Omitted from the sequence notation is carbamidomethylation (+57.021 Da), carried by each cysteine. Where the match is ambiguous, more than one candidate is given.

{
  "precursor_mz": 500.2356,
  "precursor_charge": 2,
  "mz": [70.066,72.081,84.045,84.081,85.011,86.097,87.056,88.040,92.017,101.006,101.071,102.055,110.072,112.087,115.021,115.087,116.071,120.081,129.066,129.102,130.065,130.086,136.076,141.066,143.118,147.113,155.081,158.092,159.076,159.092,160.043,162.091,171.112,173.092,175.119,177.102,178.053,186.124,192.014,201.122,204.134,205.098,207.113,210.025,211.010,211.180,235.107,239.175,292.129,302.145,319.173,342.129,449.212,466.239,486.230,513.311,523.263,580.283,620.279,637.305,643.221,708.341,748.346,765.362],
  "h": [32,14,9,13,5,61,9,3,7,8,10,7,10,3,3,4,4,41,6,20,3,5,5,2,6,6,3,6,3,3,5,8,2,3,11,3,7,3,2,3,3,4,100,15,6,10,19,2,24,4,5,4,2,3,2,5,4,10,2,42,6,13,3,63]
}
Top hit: SFGAGGGFGSR
Confidence: confident
Mass error: -0.3 ppm
Matched intensity: 53%
Backbone bonds with an ion: 8 of 10
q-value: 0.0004
Protein's organism: Homo sapiens
Precursor neutral mass: 998.457 Da
Stretches of unproven order: S1-F2, G9-S10
Matched peaks: 101.071 [int GA-28], 112.087 [immonium R-17], 120.081 [immonium F], 129.066 [int GA], 158.092 [y1-17], 175.119 [y1], 177.102 [int FG-28], 205.098 [int FG], 207.113 [a2], 235.107 [b2], 292.129 [b3], 302.145 [y3-17], 319.173 [y3], 449.212 [y4-17], 466.239 [y4], 523.263 [y5], 580.283 [y6], 620.279 [y7-17], 637.305 [y7], 708.341 [y8], 765.362 [y9]

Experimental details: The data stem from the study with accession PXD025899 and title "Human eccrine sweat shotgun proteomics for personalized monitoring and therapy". Organism(s): Homo sapiens. Eccrine sweat from healthy adult volunteers, collected by a standardized pilocarpine iontophoresis method, was profiled by shotgun proteomics to build a deep reference sweat proteome. Individual samples were run in three series, each with a pooled sample analysed in narrow m/z ranges to build a library for match-between-runs. Inter-individual variability was related to sweat secretion parameters. Sample conditions: material: eccrine sweat; clinical group: healthy. The proteins underwent trypsin digestion. Acquired on Q Exactive Plus. Charge deconvolution was applied to those fragments whose charge was readable.